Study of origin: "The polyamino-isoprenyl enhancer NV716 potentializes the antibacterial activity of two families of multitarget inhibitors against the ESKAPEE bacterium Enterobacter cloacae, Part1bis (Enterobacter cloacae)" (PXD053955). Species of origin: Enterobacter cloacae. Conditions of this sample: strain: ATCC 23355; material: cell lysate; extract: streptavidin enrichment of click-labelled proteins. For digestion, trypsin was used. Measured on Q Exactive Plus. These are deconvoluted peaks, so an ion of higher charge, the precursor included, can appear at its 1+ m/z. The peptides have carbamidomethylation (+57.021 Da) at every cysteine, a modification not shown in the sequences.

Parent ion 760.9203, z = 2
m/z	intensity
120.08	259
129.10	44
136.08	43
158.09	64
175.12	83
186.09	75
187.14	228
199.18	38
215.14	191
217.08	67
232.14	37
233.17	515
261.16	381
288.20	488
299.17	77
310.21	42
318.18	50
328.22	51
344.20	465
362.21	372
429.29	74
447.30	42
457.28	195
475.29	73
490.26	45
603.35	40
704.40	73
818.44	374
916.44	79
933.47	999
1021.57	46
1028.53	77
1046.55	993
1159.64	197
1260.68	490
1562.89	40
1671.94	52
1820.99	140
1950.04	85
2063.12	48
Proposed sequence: FITIIN[+0.9840]NTLSDIR (prob. 0.99)
Precursor error: +0.9 ppm
Share of listed intensity explained: 88%
Ion assignments: 175.12 y1+; 288.20 y2+; 490.26 y4+; 603.35 y5+; 704.40 y6+; 818.44 y7+; 933.47 y8+; 1046.55 y9+; 1159.64 y10+; 1260.68 y11+; 261.16 b2+; 362.21 b3+; 475.29 b4+; 158.09 y1-NH3+; 916.44 y8-NH3+; 1028.53 y9-H2O+; 344.20 b3-H2O+; 457.28 b4-H2O+; 233.17 a2+; 447.30 a4+; 187.14 int(IT-CO); 215.14 int(IT); 310.21 int(ITI-H2O); 328.22 int(ITI); 120.08 imm(F)